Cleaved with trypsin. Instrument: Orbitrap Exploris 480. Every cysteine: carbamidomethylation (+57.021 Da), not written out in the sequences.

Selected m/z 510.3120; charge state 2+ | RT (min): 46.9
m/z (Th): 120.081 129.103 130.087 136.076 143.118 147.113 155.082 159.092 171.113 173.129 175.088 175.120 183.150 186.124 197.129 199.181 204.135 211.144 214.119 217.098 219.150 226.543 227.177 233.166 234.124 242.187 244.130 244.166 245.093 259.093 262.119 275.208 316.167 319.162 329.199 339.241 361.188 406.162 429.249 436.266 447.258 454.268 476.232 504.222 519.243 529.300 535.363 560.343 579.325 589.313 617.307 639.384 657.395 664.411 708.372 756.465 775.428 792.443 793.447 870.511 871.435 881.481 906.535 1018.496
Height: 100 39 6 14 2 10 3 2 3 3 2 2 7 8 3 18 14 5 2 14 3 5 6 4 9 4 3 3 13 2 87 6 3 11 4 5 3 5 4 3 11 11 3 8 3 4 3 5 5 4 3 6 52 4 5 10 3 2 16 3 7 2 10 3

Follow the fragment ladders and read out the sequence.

The precursor, m/z 510.3120 with charge state 2+, has neutral mass 1018.609 Da.

With water plus a proton (19.018) as the starting point, the y ladder from the C-terminus reads:
y1 147.113: +128.095 = K
y2 275.208: +128.095 = K
y4 535.363: +260.155 = perhaps F + L/I (order unknown)
y5 664.411: +129.048 = E
y6 793.447: +129.036 = E
y7 906.535: +113.088 = L/I
Spacing between the final y ion and MH+: 113.08 = L/I

These singly charged ions give only part of the sequence: LLEE<260.155>KK. Read L as L or I.

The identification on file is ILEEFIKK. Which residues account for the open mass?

The gap of 260.155 is FI, calculated 260.152.
Peptide mass: 1018.606 Da (calculated).

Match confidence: 99%
Peaks accounted for: 147.113 y1, 275.208 y2, 535.363 y4, 664.411 y5, 793.447 y6, 906.535 y7, 227.177 b2, 129.103 y1-18, 130.087 y1-17, 775.428 y6-18, 199.181 a2, 406.162 int EEF, 120.081 immonium F